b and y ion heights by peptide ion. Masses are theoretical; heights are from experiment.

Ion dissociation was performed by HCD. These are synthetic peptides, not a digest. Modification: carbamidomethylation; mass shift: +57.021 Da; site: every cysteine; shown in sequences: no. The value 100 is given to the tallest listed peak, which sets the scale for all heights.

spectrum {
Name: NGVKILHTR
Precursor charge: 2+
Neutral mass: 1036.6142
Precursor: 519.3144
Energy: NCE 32
m/e          Relative     Ion
172.072      51           b2
175.119      22           y1
271.140      46           b3
276.167      11           y2
384.248      37           y6^2
413.226      28           y3
433.782      12           y7^2
462.293      24           y8^2
512.319      11           b5
526.310      67           y4
625.403      3            b6
639.394      88           y5
762.462      4            b7
767.489      100          y6
866.557      7            y7
}

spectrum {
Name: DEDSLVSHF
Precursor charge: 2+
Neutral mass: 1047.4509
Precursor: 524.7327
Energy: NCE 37
m/e          Relative     Ion
166.086      7            y1
245.077      72           b2
303.145      100          y2
360.104      21           b3
390.177      92           y3
447.136      8            b4
489.246      43           y4
602.330      16           y5
689.362      18           y6
804.389      25           y7
}

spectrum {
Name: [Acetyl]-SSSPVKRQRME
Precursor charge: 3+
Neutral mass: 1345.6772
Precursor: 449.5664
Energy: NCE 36
m/e          Relative     Ion
148.060      2            y1
279.101      1            y2
360.185      1            y5^2
424.232      7            y6^2
473.766      11           y7^2
522.293      100          y8^2
563.261      4            y4
565.809      41           y9^2
600.319      5            b10^2
609.325      74           y10^2
}

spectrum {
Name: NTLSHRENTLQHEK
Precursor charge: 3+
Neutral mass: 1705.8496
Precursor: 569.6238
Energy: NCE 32
m/e          Relative     Ion
147.113      7            y1
216.098      22           b2
276.155      8            y2
329.182      3            b3
413.214      11           y3
419.712      2            b7^2
476.733      2            b8^2
527.257      3            b9^2
541.273      4            y4
577.799      9            y9^2
583.799      2            b10^2
646.329      24           y10^2
647.829      7            b11^2
654.357      4            y5
689.845      100          y11^2
716.358      4            b12^2
746.387      85           y12^2
755.405      2            y6
780.879      4            b13^2
796.911      13           y13^2
838.417      2            b7
998.490      2            y8
1294.650     3            b11
}